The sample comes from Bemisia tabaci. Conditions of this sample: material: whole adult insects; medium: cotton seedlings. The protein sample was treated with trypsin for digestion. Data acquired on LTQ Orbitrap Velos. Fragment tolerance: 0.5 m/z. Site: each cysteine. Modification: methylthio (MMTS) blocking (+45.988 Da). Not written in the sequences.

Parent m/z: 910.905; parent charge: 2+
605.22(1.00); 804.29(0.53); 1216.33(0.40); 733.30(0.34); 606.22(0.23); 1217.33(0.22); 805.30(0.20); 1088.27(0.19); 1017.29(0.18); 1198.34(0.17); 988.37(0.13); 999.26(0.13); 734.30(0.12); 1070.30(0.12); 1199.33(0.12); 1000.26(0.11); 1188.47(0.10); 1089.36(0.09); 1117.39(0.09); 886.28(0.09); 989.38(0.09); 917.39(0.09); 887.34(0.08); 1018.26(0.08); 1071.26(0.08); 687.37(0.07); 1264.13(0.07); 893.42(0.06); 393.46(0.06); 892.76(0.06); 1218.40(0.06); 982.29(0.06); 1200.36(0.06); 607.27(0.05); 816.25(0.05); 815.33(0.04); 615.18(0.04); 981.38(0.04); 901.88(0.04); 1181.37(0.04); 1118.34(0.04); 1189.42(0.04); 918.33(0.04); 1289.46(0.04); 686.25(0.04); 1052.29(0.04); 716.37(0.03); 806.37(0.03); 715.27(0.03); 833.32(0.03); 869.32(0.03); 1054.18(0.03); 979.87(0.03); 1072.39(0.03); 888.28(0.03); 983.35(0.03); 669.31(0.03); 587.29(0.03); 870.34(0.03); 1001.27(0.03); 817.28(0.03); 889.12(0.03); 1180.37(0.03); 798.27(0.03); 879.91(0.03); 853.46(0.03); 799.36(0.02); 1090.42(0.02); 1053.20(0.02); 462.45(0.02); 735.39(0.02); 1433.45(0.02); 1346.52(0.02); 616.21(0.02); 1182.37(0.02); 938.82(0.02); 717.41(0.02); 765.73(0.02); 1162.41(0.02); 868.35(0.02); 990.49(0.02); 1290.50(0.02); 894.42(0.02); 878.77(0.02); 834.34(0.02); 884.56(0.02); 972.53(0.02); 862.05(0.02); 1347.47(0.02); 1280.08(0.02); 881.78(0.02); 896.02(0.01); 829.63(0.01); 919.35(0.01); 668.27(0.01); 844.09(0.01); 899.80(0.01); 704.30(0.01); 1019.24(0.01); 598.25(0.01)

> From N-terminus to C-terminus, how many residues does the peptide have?
It has 18 residues.

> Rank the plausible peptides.
DGTNSGTAEAIAQPDMSR 0.99

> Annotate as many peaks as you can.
[(605.22, "y5"), (606.22, "y5 iso1"), (615.18, "b7-H2O"), (686.25, "b8-H2O"), (715.27, "y6-H2O"), (733.30, "y6"), (734.30, "y6 iso1"), (804.29, "y7"), (805.30, "y7 iso1"), (833.32, "b9"), (834.34, "b9 iso1"), (886.28, "b10-H2O"), (901.88, "parent-H2O 2+"), (917.39, "y8"), (918.33, "y8 iso1"), (988.37, "y9"), (989.38, "y9 iso1"), (999.26, "b11-H2O"), (1017.29, "b11"), (1018.26, "b11 iso1"), (1070.30, "b12-H2O"), (1071.26, "b12-H2O iso1"), (1088.27, "b12"), (1089.36, "b12 iso1"), (1117.39, "y10"), (1118.34, "y10 iso1"), (1188.47, "y11"), (1189.42, "y11 iso1"), (1198.34, "b13-H2O"), (1199.33, "b13-H2O iso1"), (1216.33, "b13"), (1217.33, "b13 iso1"), (1289.46, "y12"), (1290.50, "y12 iso1"), (1346.52, "y13"), (1347.47, "y13 iso1")]

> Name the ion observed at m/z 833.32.
The peak at m/z 833.32 is b9: the first 9 residues (DGTNSGTAE), charge 1+.